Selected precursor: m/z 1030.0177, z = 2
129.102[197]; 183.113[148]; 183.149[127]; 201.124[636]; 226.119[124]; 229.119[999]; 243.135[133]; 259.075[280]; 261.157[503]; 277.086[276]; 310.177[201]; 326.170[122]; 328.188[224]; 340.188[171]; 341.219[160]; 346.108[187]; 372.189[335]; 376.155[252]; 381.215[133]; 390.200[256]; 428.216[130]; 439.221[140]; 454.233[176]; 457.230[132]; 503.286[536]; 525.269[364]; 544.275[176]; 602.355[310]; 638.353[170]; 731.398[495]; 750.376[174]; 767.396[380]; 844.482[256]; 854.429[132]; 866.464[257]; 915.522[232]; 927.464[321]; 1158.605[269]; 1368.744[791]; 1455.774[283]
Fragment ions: 229.12 -> b2; 1368.74 -> y12; 201.12 -> a2; 503.29 -> y4; 261.16 -> y2; 731.40 -> y6; 525.27 -> PLENA internal; 372.19 -> y3-H2O; 602.36 -> y5; 1455.77 -> y13; 259.08 -> EM(ox)-H2O internal; 277.09 -> EM(ox) internal; 1158.61 -> y10; 390.20 -> y3; 844.48 -> y7; 376.16 -> VEM(ox) internal; 915.52 -> y8; 328.19 -> b3; 310.18 -> b3-H2O; 129.10 -> y1-H2O; 454.23 -> PLEN internal; 340.19 -> PLE internal; 638.35 -> PLENAI internal; 439.22 -> b4-H2O; 243.14 -> LE internal; 457.23 -> b4; 428.22 -> LENA internal
Best match: EVVEM(ox)SPLENAIEVLENK - 99%
Modifications: oxidation on M5
Monoisotopic mass: 2058.0191 Da
Mass error: +0.9 ppm
Explained intensity: 78%
Bonds covered: 13 of 17
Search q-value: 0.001
From protein: Dedicator of cytokinesis protein 4 (DOCK4, Q8N1I0)
Location: 1462-1479
Neutral mass: 2058.021 Da
Residues the ladder does not order: E1-V2, P7-L8, E9-N10, N17-K18

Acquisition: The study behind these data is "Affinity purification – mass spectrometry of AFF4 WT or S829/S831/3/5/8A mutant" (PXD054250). Species: Homo sapiens. The proteins had been digested by trypsin. The instrument was Orbitrap Fusion Lumos. Charge deconvolution was applied to those fragments whose charge was readable.